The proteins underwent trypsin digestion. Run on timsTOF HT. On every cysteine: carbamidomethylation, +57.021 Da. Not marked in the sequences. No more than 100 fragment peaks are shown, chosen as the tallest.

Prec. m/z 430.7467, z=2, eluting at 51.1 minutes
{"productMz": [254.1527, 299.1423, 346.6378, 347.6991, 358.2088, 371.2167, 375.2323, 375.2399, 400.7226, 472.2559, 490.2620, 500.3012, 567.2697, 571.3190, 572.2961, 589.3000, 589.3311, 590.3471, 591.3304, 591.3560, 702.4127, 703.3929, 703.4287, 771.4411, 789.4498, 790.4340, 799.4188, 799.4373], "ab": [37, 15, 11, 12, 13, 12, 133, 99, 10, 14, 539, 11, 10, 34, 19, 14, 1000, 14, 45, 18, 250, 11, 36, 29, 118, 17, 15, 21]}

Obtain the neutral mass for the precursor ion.
859.479 Da, which is the difference m/z − 1.00728 multiplied by 2.

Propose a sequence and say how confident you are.
1) ASLVDSLR, probability 99%

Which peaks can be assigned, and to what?
- 589.3311: y5+
- 490.2620: y4+
- 702.4127: y6+
- 375.2323: y3+
- 789.4498: y7+
- 254.1527: b3-H2O+
- 571.3190: y5-H2O+
- 771.4411: y7-H2O+
- 572.2961: y5-NH3+
- 472.2559: y4-H2O+
- 358.2088: y3-NH3+

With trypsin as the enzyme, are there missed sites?
None present.